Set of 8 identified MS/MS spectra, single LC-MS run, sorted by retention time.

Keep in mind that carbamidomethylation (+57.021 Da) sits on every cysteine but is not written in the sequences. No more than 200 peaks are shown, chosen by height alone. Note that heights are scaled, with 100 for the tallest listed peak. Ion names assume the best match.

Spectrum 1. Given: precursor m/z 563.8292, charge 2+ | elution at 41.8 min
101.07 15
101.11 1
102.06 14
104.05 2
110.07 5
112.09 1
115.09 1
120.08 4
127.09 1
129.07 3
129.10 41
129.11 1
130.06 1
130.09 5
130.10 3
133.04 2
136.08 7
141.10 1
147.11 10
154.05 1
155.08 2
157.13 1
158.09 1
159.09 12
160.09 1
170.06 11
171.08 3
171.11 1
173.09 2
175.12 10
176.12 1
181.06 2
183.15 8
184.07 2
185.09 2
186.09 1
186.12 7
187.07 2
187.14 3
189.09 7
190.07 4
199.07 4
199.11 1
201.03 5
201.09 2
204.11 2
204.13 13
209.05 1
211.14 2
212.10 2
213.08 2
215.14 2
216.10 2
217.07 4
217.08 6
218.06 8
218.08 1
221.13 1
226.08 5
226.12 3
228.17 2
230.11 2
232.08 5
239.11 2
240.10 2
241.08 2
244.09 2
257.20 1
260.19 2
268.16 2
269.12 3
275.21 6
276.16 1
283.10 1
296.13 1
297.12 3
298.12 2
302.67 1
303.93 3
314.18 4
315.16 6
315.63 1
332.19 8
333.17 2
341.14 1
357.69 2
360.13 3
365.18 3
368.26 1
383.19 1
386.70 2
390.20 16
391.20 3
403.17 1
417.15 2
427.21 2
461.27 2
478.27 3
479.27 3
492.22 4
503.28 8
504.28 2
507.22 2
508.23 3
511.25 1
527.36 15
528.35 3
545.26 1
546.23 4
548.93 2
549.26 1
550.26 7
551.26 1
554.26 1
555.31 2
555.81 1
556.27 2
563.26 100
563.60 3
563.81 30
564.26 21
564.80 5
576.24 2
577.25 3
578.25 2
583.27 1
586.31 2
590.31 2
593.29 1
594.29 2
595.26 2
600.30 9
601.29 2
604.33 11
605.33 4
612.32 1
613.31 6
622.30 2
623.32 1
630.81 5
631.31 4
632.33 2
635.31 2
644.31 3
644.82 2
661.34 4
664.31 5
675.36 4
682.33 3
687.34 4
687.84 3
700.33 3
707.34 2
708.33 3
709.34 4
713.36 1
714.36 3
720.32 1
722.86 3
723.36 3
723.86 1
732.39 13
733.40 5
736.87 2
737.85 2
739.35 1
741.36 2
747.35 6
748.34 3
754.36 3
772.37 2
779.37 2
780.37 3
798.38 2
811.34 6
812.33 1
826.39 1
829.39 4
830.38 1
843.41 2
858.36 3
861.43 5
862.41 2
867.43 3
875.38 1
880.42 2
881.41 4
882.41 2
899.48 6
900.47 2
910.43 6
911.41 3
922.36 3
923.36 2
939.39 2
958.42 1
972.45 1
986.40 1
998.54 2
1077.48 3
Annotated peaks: immonium Q at 101.07 | a1 at 101.11 | immonium E at 102.06 | y1-H2O at 129.10 | y1-NH3 at 130.09 | y1 at 147.11 | b2-NH3 at 211.14 | b2 at 228.17 | y2 at 260.19 | y5 at 527.36 | parent-NH3++ at 555.31 | parent-NH3++ M+1 at 555.81 | b5-NH3 at 583.27 | b5 at 600.30 | b7 at 754.36 | y8 at 899.48 | y9 at 998.54
Candidates, best first: {"KVEQDPGLLK": 0.90}
Intensity explained: 16%
Bond coverage: 6 of 9
Observed mass: 1125.644 Da

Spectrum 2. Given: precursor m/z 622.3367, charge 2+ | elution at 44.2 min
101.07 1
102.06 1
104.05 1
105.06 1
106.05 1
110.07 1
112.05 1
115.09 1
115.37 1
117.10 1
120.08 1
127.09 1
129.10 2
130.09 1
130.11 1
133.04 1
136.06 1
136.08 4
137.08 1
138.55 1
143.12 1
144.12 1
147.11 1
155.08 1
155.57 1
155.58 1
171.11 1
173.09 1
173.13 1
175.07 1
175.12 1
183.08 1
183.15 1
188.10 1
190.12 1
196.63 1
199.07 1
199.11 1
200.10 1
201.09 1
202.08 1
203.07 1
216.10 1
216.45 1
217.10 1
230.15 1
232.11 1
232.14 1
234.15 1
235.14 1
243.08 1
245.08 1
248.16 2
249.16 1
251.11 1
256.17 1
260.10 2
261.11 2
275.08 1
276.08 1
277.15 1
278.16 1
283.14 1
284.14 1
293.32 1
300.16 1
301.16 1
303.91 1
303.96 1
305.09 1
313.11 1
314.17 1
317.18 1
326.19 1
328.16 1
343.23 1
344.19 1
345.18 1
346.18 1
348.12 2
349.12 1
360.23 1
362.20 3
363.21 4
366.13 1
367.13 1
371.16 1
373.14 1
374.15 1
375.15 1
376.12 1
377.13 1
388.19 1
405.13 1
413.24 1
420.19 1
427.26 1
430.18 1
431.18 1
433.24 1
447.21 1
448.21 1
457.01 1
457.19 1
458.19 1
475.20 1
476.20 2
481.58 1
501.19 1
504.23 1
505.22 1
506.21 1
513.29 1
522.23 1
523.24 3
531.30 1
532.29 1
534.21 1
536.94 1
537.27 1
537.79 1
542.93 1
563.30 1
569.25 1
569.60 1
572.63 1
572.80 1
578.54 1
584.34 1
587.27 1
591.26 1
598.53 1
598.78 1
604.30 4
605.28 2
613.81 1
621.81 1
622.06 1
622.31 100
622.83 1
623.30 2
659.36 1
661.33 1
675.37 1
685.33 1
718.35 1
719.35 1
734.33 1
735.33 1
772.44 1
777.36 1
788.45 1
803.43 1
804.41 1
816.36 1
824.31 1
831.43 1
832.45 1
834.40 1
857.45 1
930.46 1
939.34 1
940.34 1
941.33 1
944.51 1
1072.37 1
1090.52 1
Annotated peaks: immonium E at 102.06 | y1-H2O at 129.10 | y1-NH3 at 130.09 | y1-H2O M+1 at 130.11 | a2 at 143.12 | a2 M+1 at 144.12 | y1 at 147.11 | b2 at 171.11 | b3 at 300.16 | b3 M+1 at 301.16 | y3 at 360.23 | b4 at 413.24 | y5 at 532.29 | y11++ at 572.80 | y6 at 661.33 | y7 at 718.35 | y7 M+1 at 719.35 | y8 at 831.43 | y9 at 944.51
Candidates, best first: {"VAELLGEGDGRK": 0.90}
Intensity explained: 6%
Bond coverage: 9 of 11
Observed mass: 1242.659 Da

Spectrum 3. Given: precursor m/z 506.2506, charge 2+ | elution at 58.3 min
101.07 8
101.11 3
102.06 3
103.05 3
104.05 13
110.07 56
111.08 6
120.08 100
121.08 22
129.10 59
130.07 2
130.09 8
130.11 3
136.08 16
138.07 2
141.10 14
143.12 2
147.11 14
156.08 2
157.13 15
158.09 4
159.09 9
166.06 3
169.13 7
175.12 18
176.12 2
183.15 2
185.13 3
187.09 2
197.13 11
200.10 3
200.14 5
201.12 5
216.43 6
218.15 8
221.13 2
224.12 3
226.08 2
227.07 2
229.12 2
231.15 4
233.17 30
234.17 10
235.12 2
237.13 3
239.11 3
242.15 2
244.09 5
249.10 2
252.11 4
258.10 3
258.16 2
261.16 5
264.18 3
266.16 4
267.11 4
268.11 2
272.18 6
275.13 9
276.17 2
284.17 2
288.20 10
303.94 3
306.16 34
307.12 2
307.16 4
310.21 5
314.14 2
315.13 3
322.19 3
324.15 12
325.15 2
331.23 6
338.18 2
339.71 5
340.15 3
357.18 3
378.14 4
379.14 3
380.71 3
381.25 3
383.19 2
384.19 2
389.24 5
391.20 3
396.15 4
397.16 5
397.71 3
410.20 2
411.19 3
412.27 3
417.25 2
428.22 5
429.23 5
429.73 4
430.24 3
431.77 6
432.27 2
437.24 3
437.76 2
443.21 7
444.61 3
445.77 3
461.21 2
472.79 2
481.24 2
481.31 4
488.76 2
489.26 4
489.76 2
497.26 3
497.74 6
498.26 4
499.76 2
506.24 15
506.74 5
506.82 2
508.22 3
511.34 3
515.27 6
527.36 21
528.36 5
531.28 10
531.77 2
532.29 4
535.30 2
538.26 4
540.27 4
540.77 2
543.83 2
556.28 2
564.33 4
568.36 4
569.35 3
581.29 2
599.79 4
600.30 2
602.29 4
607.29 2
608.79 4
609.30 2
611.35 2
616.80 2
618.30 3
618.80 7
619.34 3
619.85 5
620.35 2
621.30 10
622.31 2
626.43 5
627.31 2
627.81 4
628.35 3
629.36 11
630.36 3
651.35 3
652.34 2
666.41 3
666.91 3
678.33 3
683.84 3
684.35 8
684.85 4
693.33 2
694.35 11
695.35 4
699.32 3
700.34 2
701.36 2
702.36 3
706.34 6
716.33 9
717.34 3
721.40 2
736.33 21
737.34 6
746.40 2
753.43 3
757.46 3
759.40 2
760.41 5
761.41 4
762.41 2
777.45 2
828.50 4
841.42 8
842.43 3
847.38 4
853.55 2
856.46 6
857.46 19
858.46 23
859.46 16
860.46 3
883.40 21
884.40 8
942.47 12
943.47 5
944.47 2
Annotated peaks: a1 at 101.11 | immonium M at 104.05 | immonium F at 120.08 | immonium F M+1 at 121.08 | y1-NH3 at 158.09 | y1 at 175.12 | y1 M+1 at 176.12 | b2-H2O at 258.16 | b2 at 276.17 | y2 at 306.16 | y2 M+1 at 307.16 | b3 at 391.20 | parent-NH3++ at 497.74 | y4 at 508.22 | y5 at 621.30 | y5 M+1 at 622.31 | b6 at 706.34 | y6 at 736.33 | y6 M+1 at 737.34 | y7 at 883.40 | y7 M+1 at 884.40
Candidates, best first: {"KFDLSDMR": 0.99}
Intensity explained: 24%
Bond coverage: 6 of 7
Observed mass: 1010.487 Da
Further peaks fit a co-eluting peptide: AIHNKVNIVPVIAK, 3+, precursor 505.98. Ions: y1 at 147.11 | b2 at 185.13 | y2 at 218.15 | b3 at 322.19 | y3 at 331.23 | y5 at 527.36 | b5 at 564.33 | y6 at 626.43 | y8 at 853.55

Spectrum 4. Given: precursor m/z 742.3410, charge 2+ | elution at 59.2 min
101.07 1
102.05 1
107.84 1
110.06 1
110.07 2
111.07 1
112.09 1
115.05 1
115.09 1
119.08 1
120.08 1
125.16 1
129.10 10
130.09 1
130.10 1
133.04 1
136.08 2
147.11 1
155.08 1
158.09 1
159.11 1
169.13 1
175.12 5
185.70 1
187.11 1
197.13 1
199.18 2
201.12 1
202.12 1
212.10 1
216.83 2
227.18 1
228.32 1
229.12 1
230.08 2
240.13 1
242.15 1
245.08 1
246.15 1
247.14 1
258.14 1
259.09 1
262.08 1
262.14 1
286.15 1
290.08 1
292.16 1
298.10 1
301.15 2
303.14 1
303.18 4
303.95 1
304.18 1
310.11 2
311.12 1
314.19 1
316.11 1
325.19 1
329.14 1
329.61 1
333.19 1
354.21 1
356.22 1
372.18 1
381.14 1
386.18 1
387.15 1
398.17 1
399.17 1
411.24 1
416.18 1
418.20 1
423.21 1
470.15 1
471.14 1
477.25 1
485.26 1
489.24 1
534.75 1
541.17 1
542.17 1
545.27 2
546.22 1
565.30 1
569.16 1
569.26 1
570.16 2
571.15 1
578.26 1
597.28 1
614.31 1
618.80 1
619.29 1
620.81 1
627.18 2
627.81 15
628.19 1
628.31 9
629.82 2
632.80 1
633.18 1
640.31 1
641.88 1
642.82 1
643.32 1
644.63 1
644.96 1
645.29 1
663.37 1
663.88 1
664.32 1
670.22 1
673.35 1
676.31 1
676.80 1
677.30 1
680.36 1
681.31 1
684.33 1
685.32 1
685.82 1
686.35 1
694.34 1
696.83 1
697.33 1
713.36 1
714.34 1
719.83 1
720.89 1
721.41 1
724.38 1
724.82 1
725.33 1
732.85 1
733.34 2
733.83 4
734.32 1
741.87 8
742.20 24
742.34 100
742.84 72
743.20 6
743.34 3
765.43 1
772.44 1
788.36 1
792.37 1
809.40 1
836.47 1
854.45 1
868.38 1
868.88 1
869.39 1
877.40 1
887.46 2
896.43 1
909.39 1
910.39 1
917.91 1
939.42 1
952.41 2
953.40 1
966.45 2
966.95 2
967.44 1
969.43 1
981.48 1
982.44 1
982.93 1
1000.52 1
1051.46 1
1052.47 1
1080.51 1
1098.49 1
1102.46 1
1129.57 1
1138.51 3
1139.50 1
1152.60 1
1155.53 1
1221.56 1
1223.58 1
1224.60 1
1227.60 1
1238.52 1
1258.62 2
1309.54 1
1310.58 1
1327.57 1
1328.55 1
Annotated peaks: immonium E at 102.05 | immonium R-NH3 at 112.09 | b2 at 115.05 | immonium C(cam) at 133.04 | immonium Y at 136.08 | y1-NH3 at 158.09 | y1 at 175.12 | b3 at 230.08 | a4 at 301.15 | y2-NH3 at 314.19 | b4 at 329.14 | b5-H2O at 398.17 | b5-H2O M+1 at 399.17 | b5 at 416.18 | y3-NH3 at 477.25 | y7++ at 534.75 | y8-H2O++ at 569.26 | y8++ at 578.26 | y9-H2O++ at 618.80 | y9-NH3++ at 619.29 | y9++ at 627.81 | y9++ M+1 at 628.31 | y10-H2O++ at 676.31 | y10-NH3++ at 676.80 | y10-NH3++ M+1 at 677.30 | y4 at 680.36 | y10++ at 685.32 | y10++ M+1 at 685.82 | parent-H2O++ at 733.34 | parent-NH3++ at 733.83 | parent++ at 742.34 | parent++ M+1 at 742.84 | parent++ M+2 at 743.34 | y5-NH3 at 792.37 | y5 at 809.40 | y6-NH3 at 952.41 | y6 at 969.43 | y7-NH3 at 1051.46 | y7-NH3 M+1 at 1052.47 | y8-NH3 at 1138.51 | y8 at 1155.53 | b11 at 1309.54
Candidates, best first: {"GGDVSVCEWYRR": 0.99}
Intensity explained: 61%
Bond coverage: 8 of 11
Observed mass: 1482.667 Da
Further peaks fit a co-eluting peptide: IIEELDVKPDGTR, 2+, precursor 742.90. Ions: b2 at 227.18 | y3 at 333.19 | b3 at 356.22 | b4 at 485.26 | y8 at 887.46 | y10 at 1129.57 | y11 at 1258.62

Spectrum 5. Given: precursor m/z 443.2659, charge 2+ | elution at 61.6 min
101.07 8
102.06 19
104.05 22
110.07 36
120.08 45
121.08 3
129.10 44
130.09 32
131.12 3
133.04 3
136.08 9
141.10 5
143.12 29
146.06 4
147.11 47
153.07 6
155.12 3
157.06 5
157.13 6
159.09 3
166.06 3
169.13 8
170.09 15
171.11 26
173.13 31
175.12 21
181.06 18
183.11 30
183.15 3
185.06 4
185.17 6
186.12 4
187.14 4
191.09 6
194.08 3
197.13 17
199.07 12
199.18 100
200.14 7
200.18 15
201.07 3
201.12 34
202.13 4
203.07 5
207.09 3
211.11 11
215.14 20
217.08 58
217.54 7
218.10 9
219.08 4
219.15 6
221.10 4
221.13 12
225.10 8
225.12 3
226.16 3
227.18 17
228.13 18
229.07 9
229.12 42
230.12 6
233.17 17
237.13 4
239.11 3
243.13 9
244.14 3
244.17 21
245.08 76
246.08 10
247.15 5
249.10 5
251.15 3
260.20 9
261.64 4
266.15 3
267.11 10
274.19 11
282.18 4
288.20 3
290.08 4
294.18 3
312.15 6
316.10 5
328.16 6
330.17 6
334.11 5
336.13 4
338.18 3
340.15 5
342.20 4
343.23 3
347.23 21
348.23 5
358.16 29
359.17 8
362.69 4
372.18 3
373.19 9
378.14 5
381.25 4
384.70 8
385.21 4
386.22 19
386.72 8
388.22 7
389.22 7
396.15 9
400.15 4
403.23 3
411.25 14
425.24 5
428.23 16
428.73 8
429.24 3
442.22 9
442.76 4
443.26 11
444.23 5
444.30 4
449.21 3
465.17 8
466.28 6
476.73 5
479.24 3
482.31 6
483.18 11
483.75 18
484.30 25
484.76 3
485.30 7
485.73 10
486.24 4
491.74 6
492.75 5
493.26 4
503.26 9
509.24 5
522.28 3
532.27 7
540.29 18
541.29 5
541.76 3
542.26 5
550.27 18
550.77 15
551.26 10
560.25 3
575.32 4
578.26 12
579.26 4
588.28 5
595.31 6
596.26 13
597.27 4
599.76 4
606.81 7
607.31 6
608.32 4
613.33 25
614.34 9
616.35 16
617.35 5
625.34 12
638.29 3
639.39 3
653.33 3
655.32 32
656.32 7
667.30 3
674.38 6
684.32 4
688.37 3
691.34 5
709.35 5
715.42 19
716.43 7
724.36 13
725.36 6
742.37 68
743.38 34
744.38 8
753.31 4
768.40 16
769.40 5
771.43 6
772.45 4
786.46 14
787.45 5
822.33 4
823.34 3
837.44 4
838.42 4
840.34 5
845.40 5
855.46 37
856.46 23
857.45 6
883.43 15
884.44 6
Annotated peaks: y1-H2O at 129.10 | y1-NH3 at 130.09 | immonium C(cam) at 133.04 | a2 at 143.12 | y1 at 147.11 | b2 at 171.11 | y2-H2O at 226.16 | y2 at 244.17 | y3 at 343.23 | y4 at 503.26 | y5 at 616.35 | y5 M+1 at 617.35 | y6 at 715.42 | y7 at 786.46 | y7 M+1 at 787.45
Candidates, best first: {"VAVLCVPK": 0.90}
Intensity explained: 13%
Bond coverage: 7 of 7
Observed mass: 884.517 Da
Further peaks fit a co-eluting peptide: LNMSDLDEHVR, 3+, precursor 443.55. Ions: y1 at 175.12 | b2 at 228.13 | y2 at 274.19 | y3 at 411.25 | y4 at 540.29 | y5 at 655.32 | y6 at 768.40 | y7 at 883.43

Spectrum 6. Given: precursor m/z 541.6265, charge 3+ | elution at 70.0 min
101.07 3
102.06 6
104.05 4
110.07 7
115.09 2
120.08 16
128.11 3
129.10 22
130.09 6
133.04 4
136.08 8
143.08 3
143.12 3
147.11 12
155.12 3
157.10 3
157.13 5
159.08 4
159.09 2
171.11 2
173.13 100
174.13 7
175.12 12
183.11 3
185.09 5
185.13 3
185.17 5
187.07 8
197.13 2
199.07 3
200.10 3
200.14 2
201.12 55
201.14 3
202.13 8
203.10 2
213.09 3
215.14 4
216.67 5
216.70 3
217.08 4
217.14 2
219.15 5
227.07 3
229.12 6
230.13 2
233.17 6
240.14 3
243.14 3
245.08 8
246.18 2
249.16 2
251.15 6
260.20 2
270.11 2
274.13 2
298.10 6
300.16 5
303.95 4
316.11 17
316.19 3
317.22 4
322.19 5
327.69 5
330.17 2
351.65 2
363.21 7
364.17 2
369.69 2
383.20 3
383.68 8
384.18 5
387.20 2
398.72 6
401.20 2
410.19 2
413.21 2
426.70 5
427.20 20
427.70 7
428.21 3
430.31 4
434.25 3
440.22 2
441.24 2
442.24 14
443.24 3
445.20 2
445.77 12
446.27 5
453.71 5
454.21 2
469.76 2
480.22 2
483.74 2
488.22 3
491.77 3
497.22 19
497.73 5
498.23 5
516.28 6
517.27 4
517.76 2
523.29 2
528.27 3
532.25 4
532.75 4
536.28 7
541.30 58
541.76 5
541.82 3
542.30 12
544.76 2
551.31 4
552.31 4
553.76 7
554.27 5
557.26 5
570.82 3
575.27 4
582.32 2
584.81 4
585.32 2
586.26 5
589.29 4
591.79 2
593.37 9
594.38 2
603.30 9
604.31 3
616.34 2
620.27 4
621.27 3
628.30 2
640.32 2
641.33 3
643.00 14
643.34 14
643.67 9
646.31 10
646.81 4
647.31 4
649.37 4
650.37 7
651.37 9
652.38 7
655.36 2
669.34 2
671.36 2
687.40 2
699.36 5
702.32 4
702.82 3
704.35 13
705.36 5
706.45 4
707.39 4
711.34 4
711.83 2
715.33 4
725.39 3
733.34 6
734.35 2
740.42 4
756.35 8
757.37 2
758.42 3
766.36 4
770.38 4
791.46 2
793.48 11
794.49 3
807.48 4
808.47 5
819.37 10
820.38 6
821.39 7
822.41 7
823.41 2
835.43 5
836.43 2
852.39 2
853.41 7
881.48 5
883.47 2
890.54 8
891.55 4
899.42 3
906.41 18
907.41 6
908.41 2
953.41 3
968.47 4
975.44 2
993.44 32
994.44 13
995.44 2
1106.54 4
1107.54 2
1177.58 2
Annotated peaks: immonium E at 102.06 | y1-H2O at 129.10 | y1-NH3 at 130.09 | immonium Y at 136.08 | y1 at 147.11 | y2 at 260.20 | y3 at 317.22 | y4 at 430.31 | y8++ at 445.77 | y8++ M+1 at 446.27 | b5-H2O at 557.26 | b5 at 575.27 | y5 at 593.37 | y5 M+1 at 594.38 | b6-H2O at 628.30 | b6 at 646.31 | b6 M+1 at 647.31 | y6 at 706.45 | b7-H2O at 715.33 | b7 at 733.34 | b7 M+1 at 734.35 | y7 at 793.48 | y7 M+1 at 794.49 | y8 at 890.54 | y8 M+1 at 891.55 | b9-H2O at 899.42
Candidates, best first: {"KTEDTASPSIYIGLK": 0.90}
Intensity explained: 14%
Bond coverage: 10 of 14
Observed mass: 1621.858 Da
Further peaks fit a co-eluting peptide: SLEDALSSDTSGHFR, 3+, precursor 541.25. Ions: y1 at 175.12 | b2 at 201.12 | y2 at 322.19 | b3 at 330.17 | y5 at 603.30 | y6 at 704.35 | y8 at 906.41 | y9 at 993.44

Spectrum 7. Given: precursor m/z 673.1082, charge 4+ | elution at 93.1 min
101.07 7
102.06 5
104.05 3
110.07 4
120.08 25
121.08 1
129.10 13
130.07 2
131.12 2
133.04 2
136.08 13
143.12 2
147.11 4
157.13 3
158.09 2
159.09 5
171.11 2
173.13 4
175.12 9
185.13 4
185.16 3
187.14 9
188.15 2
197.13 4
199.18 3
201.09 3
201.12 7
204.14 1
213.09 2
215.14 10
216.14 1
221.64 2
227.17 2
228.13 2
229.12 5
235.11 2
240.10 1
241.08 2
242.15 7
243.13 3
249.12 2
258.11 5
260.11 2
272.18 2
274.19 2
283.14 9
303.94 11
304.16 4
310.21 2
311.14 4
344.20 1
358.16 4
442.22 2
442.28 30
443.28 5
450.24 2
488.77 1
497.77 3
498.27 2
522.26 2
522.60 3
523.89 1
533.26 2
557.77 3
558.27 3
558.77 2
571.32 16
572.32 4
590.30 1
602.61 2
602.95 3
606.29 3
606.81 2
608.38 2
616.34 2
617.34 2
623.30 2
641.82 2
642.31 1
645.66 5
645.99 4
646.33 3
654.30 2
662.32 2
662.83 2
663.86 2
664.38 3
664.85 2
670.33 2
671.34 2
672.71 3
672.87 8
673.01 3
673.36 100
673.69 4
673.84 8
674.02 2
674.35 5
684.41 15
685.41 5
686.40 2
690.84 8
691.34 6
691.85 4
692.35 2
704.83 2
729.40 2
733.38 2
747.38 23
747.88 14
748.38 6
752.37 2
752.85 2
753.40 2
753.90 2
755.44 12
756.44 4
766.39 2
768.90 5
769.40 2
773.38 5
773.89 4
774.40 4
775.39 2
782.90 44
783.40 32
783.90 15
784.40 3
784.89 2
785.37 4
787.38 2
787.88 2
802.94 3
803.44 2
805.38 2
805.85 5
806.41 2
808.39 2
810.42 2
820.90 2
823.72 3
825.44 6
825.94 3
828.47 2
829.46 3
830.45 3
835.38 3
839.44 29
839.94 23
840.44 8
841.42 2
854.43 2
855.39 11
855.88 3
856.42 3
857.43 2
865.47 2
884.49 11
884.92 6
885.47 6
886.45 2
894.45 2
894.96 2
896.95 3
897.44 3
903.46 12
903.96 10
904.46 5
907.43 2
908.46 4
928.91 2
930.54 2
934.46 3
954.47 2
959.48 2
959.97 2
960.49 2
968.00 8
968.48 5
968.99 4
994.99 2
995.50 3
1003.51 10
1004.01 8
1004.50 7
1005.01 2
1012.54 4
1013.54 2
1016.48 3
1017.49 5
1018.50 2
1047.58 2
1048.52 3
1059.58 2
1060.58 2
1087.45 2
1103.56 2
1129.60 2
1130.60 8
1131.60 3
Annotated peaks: immonium Q at 101.07 | immonium E at 102.06 | int(LG-CO) at 143.12 | int(LA-CO) at 157.13 | y1-NH3 at 158.09 | int(LG) at 171.11 | y1 at 175.12 | int(LA) at 185.13 | int(EA) at 201.09 | int(EL-CO) at 215.14 | int(EL-CO) M+1 at 216.14 | y4++ at 221.64 | int(QE-H2O) at 240.10 | int(LQ) at 242.15 | int(EL) at 243.13 | int(QE) at 258.11 | y2 at 274.19 | y4 at 442.28 | y4 M+1 at 443.28 | y9-H2O++ at 497.77 | y9-H2O++ M+1 at 498.27 | b16+++ at 522.26 | b16+++ M+1 at 522.60 | y5 at 571.32 | y5 M+1 at 572.32 | b19+++ at 645.66 | b19+++ M+1 at 645.99 | b19+++ M+2 at 646.33 | b13++ at 662.32 | y6 at 684.41 | y6 M+1 at 685.41 | y6 M+2 at 686.40 | b14++ at 690.84 | b14++ M+1 at 691.34 | b14++ M+2 at 691.85 | b14++ M+3 at 692.35 | b15++ at 747.38 | b15++ M+1 at 747.88 | b15++ M+2 at 748.38 | y7 at 755.44 | b16++ at 782.90 | b16++ M+1 at 783.40 | b16++ M+2 at 783.90 | b16++ M+3 at 784.40 | b17++ at 839.44 | b17++ M+1 at 839.94 | b17++ M+2 at 840.44 | y8 at 884.49 | b18-H2O++ at 894.45 | b18-H2O++ M+1 at 894.96 | b18++ at 903.46 | b18++ M+1 at 903.96 | b18++ M+2 at 904.46 | b19-NH3++ at 959.48 | b19-NH3++ M+1 at 959.97 | b20-NH3++ at 994.99 | b20-NH3++ M+1 at 995.50 | b20++ at 1003.51 | b20++ M+1 at 1004.01 | b20++ M+2 at 1004.50 | b20++ M+3 at 1005.01 | y9 at 1012.54 | y9 M+1 at 1013.54
Candidates, best first: {"RAPQGGGGEDRELGLALQEALEPAVR": 0.90}
Intensity explained: 46%
Bond coverage: 12 of 25
Observed mass: 2688.404 Da

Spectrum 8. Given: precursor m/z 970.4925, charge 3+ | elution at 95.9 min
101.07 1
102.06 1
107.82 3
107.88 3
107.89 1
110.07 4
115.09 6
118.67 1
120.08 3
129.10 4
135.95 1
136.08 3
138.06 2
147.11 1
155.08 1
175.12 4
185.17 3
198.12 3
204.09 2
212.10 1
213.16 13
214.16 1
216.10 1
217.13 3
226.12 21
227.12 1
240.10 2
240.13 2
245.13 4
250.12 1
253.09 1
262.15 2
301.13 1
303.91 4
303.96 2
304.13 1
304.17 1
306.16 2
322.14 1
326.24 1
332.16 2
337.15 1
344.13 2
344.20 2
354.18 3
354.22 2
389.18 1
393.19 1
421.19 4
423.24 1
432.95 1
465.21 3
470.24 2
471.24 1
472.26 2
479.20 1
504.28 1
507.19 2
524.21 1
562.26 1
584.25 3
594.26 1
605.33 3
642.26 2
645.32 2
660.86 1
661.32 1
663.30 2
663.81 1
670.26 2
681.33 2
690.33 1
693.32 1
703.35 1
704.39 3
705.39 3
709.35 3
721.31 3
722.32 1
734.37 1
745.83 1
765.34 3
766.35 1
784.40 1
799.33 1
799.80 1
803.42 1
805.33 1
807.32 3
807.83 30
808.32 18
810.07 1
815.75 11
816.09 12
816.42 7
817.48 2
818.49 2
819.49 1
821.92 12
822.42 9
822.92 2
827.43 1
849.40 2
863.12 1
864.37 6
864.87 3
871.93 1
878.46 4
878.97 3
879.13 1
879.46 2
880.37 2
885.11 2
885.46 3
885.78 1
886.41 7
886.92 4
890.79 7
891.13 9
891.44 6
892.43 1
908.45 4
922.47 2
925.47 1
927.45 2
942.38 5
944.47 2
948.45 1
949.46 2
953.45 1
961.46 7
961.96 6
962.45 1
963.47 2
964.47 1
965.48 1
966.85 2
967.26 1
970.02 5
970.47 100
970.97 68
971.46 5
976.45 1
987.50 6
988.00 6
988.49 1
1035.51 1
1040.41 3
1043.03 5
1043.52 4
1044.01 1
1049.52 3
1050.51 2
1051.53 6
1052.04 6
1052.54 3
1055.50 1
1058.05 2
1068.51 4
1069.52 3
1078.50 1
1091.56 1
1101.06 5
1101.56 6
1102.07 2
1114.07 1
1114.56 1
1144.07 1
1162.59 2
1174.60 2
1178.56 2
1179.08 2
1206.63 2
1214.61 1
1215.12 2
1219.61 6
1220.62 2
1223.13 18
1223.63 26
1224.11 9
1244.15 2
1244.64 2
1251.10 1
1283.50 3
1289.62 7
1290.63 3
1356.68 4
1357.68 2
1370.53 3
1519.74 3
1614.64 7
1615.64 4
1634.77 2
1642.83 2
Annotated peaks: immonium Q at 101.07 | immonium E at 102.06 | immonium H at 110.07 | immonium F at 120.08 | y1 at 175.12 | a2 at 212.10 | b2 at 240.10 | y5-H2O++ at 332.16 | b3 at 337.15 | int(PFV) at 344.20 | int(QPQ) at 354.18 | int(PQK) at 354.22 | y3 at 423.24 | b4 at 465.21 | int(PQPF) at 470.24 | int(PQPF) M+1 at 471.24 | int(QPFV) at 472.26 | b5 at 562.26 | y11++ at 645.32 | y5-H2O at 663.30 | y5 at 681.33 | int(PFVQSM) at 690.33 | y12++ at 709.35 | y14++ at 821.92 | y14++ M+1 at 822.42 | y14++ M+2 at 822.92 | y15++ at 878.46 | y15++ M+1 at 878.97 | y23+++ at 890.79 | y23+++ M+1 at 891.13 | y8-NH3 at 891.44 | y8 at 908.45 | y17++ at 987.50 | y17++ M+1 at 988.00 | y17++ M+2 at 988.49 | y18-NH3++ at 1043.03 | y18++ at 1051.53 | y19++ at 1101.06 | y19++ M+1 at 1101.56 | y20++ at 1174.60 | y21-NH3++ at 1214.61 | y21-NH3++ M+1 at 1215.12 | y21++ at 1223.13 | y21++ M+1 at 1223.63 | y11 at 1289.62 | y11 M+1 at 1290.63 | y14 at 1642.83
Candidates, best first: {"(pyro)-QQPQPFVQSMLPQKPHFGAVEETFR": 0.90}
Intensity explained: 25%
Bond coverage: 15 of 24
Observed mass: 2908.456 Da

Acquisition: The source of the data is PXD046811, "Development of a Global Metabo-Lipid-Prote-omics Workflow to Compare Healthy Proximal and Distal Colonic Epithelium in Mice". In terms of species, the sample is from Mus musculus. Experimental condition: genotype: wild type; health: healthy. Digest: trypsin. Spectra were recorded on Q Exactive HF-X using HCD fragmentation.